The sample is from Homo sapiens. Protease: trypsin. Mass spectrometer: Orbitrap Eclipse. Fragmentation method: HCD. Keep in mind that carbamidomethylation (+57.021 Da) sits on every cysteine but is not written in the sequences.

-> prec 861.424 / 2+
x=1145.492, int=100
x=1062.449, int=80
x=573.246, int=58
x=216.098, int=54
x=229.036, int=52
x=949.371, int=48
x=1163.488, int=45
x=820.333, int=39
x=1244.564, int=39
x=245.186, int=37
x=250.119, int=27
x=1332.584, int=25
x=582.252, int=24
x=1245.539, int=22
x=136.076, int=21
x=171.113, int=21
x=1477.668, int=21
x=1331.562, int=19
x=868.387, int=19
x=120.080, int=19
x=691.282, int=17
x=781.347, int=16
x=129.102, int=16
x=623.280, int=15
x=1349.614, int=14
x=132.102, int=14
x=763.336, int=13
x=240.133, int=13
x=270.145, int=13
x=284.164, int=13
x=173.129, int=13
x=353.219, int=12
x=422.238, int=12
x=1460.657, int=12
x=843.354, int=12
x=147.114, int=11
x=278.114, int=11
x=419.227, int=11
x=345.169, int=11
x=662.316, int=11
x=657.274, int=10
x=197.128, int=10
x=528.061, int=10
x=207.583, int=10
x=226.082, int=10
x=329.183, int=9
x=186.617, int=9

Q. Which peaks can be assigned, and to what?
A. 132.102: y1 | 245.186: y2 | 278.114: b2 | 691.282: b5 | 820.333: b6 | 949.371: b7 | 1062.449: b8 | 1163.488: b9 | 582.252: b9²⁺ | 1349.614: b11 | 1477.668: b12 | 1145.492: b9-H2O | 573.246: b9-H2O²⁺ | 1244.564: b10-H2O | 1245.539: b10-NH3 | 623.280: b10-NH3²⁺ | 1332.584: b11-NH3 | 250.119: a2 | 216.098: internal SQ | 329.183: internal SQL | 120.080: imm F | 136.076: imm Y

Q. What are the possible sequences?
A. NYFEHEELTVSQLL, almost certain, 99%

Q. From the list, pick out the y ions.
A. y1 and y2.